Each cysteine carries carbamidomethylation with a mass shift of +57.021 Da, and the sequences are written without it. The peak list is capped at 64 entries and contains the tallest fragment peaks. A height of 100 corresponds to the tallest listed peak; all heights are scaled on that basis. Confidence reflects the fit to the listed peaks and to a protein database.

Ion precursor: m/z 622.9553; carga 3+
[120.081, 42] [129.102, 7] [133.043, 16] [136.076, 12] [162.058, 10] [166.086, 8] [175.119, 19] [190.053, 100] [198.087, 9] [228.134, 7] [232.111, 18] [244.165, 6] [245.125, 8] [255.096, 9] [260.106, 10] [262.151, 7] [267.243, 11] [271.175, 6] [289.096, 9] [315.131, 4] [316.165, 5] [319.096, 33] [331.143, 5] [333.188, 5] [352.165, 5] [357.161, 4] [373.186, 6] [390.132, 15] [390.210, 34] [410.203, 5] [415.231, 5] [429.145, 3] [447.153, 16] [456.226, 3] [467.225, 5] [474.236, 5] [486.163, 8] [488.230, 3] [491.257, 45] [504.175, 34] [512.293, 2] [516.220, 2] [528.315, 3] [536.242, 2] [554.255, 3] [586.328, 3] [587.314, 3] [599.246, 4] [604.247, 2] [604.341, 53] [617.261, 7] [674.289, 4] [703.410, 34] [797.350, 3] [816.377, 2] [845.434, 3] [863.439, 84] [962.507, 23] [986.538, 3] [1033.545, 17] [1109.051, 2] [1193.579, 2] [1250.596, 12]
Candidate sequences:
  [Acetyl]-M[Oxidation]EAGGLGCAVCVLTGASR (0.99)
Molecular formula: C74H127N23O27S3
Monoisotopic mass: 1865.8434 Da
Error: +0.4 ppm
Explained intensity: 82%
Source protein: Sepiapterin reductase (Spr, Q91XH5)
Position in protein: 1-18
Taxon: Mus musculus
Precursor neutral mass: 1865.844 Da
Residues the ladder does not order: none
Ion assignments:
[120.081, 42] [?] [129.102, 7] [?] [133.043, 16] [imm(C(cam))] [136.076, 12] [?] [162.058, 10] [a1] [166.086, 8] [?] [175.119, 19] [y1] [190.053, 100] [b1] [198.087, 9] [?] [228.134, 7] [int GGL] [232.111, 18] [int VC-CO] [244.165, 6] [?] [245.125, 8] [y2-NH3] [255.096, 9] [b2-CH4SO] [260.106, 10] [int VC] [262.151, 7] [y2] [267.243, 11] [?] [271.175, 6] [?] [289.096, 9] [int GCA] [315.131, 4] [int EAGG] [316.165, 5] [y3-NH3] [319.096, 33] [b2] [331.143, 5] [int LGC] [333.188, 5] [y3] [352.165, 5] [?] [357.161, 4] [?] [373.186, 6] [y4-NH3] [390.132, 15] [b3] [390.210, 34] [y4] [410.203, 5] [?] [415.231, 5] [?] [429.145, 3] [b4-H2O] [447.153, 16] [b4] [456.226, 3] [?] [467.225, 5] [?] [474.236, 5] [int CVLT] [486.163, 8] [b5-H2O] [488.230, 3] [?] [491.257, 45] [y5] [504.175, 34] [b5] [512.293, 2] [?] [516.220, 2] [?] [528.315, 3] [?] [536.242, 2] [?] [554.255, 3] [?] [586.328, 3] [y6-H2O] [587.314, 3] [y6-NH3] [599.246, 4] [b6-H2O] [604.247, 2] [?] [604.341, 53] [y6] [617.261, 7] [b6] [674.289, 4] [b7] [703.410, 34] [y7] [797.350, 3] [?] [816.377, 2] [?] [845.434, 3] [y8-H2O] [863.439, 84] [y8] [962.507, 23] [y9] [986.538, 3] [?] [1033.545, 17] [y10] [1109.051, 2] [?] [1193.579, 2] [y11] [1250.596, 12] [y12]

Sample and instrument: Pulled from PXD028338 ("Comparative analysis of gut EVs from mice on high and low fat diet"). Organism(s): Mus musculus. Sample conditions: material: small intestine-derived extracellular vesicles; treatment: high-fat diet; extract: ultracentrifugation and sucrose cushion EV pellet. Proteins were proteolysed with trypsin. Spectra were acquired on Q Exactive HF.